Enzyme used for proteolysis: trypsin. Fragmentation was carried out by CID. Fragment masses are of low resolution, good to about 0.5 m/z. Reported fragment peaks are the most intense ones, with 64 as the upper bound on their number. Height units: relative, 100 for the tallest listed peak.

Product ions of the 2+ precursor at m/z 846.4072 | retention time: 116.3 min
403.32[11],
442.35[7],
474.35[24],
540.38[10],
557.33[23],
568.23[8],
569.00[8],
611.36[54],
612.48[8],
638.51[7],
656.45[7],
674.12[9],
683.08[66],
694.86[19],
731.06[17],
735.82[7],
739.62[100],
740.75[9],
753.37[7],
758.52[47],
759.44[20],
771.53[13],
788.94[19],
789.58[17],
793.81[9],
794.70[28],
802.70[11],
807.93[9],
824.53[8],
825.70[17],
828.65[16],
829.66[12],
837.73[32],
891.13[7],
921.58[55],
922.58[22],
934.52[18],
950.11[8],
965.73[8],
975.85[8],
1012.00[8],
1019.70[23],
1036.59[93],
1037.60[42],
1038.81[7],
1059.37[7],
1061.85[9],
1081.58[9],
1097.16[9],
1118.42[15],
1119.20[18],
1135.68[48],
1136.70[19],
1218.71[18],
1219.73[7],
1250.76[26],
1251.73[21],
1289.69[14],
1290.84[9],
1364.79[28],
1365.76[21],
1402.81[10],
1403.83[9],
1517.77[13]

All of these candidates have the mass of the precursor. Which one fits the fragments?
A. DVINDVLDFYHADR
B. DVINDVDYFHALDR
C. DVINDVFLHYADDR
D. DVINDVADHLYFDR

Pick B, DVINDVDYFHALDR.

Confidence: almost certain
Fragment annotation:
| m/z | ion |
|---|---|
| 403.32 | y3 |
| 474.35 | y4 |
| 611.36 | y5 |
| 758.52 | y6 |
| 921.58 | y7 |
| 1036.59 | y8 |
| 1135.68 | y9 |
| 1250.76 | y10 |
| 1364.79 | y11 |
| 683.08 | y11 2+ |
| 739.62 | y12 2+ |
| 788.94 | y13 2+ |
| 442.35 | b4 |
| 557.33 | b5 |
| 656.45 | b6 |
| 771.53 | b7 |
| 934.52 | b8 |
| 1081.58 | b9 |
| 1218.71 | b10 |
| 1289.69 | b11 |
| 1402.81 | b12 |
| 1517.77 | b13 |
| 674.12 | y11-H2O 2+ |
| 540.38 | b5-NH3 |
| 638.51 | b6-H2O |
| 753.37 | b7-H2O |
| 837.73 | p-H2O 2+ |
| 612.48 | y5 isotope |
| 759.44 | y6 isotope |
| 922.58 | y7 isotope |
| 1037.60 | y8 isotope |
| 1136.70 | y9 isotope |
| 1219.73 | b10 isotope |
| 1251.73 | y10 isotope |
| 1290.84 | b11 isotope |
| 1365.76 | y11 isotope |
| 1403.83 | b12 isotope |